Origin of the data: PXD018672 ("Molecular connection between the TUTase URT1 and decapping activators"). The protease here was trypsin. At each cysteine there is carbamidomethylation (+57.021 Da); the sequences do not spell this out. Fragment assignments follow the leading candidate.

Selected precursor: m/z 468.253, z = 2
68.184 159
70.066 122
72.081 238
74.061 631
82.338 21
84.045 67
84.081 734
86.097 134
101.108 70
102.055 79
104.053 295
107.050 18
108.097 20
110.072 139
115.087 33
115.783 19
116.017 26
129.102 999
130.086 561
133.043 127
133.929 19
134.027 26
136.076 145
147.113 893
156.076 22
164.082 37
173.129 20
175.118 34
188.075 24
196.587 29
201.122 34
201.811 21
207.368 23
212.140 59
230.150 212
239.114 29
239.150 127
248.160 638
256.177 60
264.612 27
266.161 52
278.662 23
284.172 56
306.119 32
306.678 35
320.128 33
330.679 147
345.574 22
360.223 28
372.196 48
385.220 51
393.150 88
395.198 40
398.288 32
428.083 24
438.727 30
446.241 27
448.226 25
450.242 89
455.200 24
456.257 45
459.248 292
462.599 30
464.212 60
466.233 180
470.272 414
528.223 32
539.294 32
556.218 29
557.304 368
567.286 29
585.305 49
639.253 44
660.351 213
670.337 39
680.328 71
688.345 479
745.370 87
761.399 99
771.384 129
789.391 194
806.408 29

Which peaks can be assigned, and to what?
147.113 (y_1); 248.160 (y_2); 466.233 (y_4); 680.328 (y_6); 256.177 (b_2); 470.272 (b_4); 557.304 (b_5); 688.345 (b_6); 789.391 (b_7); 395.198 (b_7++); 129.102 (y_1-H2O); 130.086 (y_1-NH3); 230.150 (y_2-H2O); 448.226 (y_4-H2O); 239.150 (b_2-NH3); 539.294 (b_5-H2O); 670.337 (b_6-H2O); 771.384 (b_7-H2O); 660.351 (a_6); 761.399 (a_7); 459.248 (parent-H2O++); 320.128 (internal SMT); 72.081 (Imm-V); 74.061 (Imm-T); 84.081 (Imm-K-NH3); 101.108 (Imm-K); 104.053 (Imm-M)

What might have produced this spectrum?
VRVDSMTK
Chance of being right: 99%

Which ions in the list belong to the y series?
y1, y2, y4 and y6.